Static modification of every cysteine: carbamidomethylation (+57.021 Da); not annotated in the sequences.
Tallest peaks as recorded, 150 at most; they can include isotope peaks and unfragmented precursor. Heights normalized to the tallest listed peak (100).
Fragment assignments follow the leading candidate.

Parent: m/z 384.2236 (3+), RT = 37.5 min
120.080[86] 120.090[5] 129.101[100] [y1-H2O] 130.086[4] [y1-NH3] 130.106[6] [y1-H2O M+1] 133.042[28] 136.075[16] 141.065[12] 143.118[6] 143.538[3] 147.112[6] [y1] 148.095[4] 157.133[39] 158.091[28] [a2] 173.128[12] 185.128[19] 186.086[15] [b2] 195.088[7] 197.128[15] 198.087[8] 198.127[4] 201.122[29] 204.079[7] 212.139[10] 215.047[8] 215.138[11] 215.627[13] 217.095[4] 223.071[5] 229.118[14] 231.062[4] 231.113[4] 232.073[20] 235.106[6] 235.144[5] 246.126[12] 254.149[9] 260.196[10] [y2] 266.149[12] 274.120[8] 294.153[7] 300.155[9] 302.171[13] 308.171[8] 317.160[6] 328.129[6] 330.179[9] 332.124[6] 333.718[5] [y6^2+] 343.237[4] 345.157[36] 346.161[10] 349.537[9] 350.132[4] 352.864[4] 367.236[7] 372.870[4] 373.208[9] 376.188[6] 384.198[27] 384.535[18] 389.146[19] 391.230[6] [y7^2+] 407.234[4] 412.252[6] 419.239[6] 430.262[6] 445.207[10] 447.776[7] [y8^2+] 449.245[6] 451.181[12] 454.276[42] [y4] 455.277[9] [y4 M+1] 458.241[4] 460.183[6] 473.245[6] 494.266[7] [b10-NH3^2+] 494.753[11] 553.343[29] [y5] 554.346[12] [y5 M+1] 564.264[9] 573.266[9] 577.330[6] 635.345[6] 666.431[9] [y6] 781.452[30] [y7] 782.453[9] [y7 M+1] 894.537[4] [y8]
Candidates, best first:
1. NAAIDLVGHLK (99%)
Modified residues: none; Chemical formula: C51H87N15O15; Theoretical neutral mass: 1149.6506 Da; Intensity explained: 31%; Bonds covered: 8 of 10; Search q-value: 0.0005; From protein: Uncharacterized helicase C28H8.3 (C28H8.3, Q09475); Stretches of unproven order: N1-A2, G8-H9

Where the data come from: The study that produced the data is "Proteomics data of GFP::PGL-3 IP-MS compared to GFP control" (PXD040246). The sample was prepared from Caenorhabditis elegans. Sample details: material: embryos; treatment: heat stress (26 °C); extract: GFP-Trap immunoprecipitation. Protease: trypsin. Spectra were recorded on Orbitrap Exploris 480 using HCD fragmentation.